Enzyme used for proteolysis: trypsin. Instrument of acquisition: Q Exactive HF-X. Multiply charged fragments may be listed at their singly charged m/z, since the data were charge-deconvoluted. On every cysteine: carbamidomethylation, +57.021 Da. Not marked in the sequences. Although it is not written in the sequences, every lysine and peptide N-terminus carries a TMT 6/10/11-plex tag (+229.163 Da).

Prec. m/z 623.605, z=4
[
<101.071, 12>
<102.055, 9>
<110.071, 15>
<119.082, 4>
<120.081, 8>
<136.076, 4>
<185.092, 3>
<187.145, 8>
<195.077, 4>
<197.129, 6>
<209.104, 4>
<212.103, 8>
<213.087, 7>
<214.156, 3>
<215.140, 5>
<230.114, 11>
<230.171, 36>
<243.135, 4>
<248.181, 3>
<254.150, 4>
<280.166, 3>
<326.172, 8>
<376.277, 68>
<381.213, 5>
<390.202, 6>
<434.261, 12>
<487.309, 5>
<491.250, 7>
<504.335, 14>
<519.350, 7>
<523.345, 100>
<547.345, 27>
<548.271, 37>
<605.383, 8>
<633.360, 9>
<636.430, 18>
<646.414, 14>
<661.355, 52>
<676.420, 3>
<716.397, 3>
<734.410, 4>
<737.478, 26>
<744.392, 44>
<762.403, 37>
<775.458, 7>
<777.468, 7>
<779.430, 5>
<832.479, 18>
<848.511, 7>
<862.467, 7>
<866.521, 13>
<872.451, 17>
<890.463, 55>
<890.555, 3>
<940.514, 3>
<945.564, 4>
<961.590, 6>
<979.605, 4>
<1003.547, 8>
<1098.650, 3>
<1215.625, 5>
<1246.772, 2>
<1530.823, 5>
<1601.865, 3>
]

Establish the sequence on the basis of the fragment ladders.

The precursor's neutral mass is 2490.391 Da, given m/z 623.605 and charge 4+.

Reading from the C-terminal end, the y series starts at water plus a proton (19.018):
y1 376.277: +357.259 = K(+229.16)
y2 504.335: +128.058 = Q
y3 605.383: +101.048 = T
y4 676.420: +71.037 = A
y5 777.468: +101.048 = T
y6 890.555: +113.087 = L/I
y7 961.590: +71.035 = A
y8 1098.650: +137.060 = H
The last y ion falls 1392.75 short of MH+, which corresponds to a stretch that the mass alone does not identify

b-ion series, N-terminus onward, starting at 1.007 (a proton):
b2 434.261: +433.254 = maybe F + G, after taking off the terminal +229.16; order not shown
b3 547.345: +113.084 = L/I
b4 646.414: +99.069 = V
b5 775.458: +129.044 = E
b6 832.479: +57.021 = G
b7 945.564: +113.085 = L/I
b 1530.823: +585.259 = a stretch that the mass alone does not identify
b 1601.865: +71.042 = A

Given the precursor mass, the b ion at 945.564 and the y ion at 1098.650 break bonds that are 448.19 apart: a stretch that the mass alone does not identify

Sequence with mass gaps: [433.254 Da]LVEGL[448.19 Da]HALTATQK. Mass does not tell L from I, so L stands for either.

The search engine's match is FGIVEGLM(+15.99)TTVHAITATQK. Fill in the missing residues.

433.254 Da is (+229.16)-FG, whose residues add up to 433.253.
448.19 Da is M(+15.99)TTV, whose residues add up to 448.199.
Peptide mass: 2490.392 Da (calculated).

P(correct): 0.99
Marked peaks:
101.071: Q immonium
102.055: E immonium
110.071: H immonium
120.081: F immonium
230.171: cleaved tag
376.277: y1
434.261: b2
487.309: y2-NH3
504.335: y2
519.350: a3
547.345: b3
605.383: y3
646.414: b4
676.420: y4
775.458: b5
777.468: y5
832.479: b6
890.555: y6
945.564: b7
961.590: y7
1098.650: y8
1530.823: b12
1601.865: b13